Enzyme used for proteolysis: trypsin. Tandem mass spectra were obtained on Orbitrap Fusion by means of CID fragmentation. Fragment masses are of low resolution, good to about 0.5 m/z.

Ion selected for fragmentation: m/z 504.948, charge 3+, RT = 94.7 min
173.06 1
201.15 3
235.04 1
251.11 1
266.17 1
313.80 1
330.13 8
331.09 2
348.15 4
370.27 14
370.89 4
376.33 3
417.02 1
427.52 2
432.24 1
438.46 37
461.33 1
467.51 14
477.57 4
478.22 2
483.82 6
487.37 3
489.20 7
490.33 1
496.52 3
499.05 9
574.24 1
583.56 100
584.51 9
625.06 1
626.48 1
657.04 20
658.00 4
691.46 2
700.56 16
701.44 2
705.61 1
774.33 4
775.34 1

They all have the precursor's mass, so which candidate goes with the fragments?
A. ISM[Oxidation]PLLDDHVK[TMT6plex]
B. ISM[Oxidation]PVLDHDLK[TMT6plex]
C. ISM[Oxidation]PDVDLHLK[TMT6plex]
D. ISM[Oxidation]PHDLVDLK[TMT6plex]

C fits best. Matched b and y ions per candidate: 7 for A, 8 for B, 13 for C and 7 for D.

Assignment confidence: 99%
Interpreted peaks:
| m/z | ion |
|---|---|
| 583.56 | y8++ |
| 438.46 | y9+++ |
| 657.04 | y9++ |
| 700.56 | y10++ |
| 370.27 | y4++ |
| 467.51 | y10+++ |
| 499.05 | precursor-H2O+++ |
| 330.13 | b3-H2O or b6++ |
| 348.15 | b3 |
| 477.57 | y6++ |
| 774.33 | b7 |
| 376.33 | y1 |
| 201.15 | b2 |
| 775.34 | b7 isotope |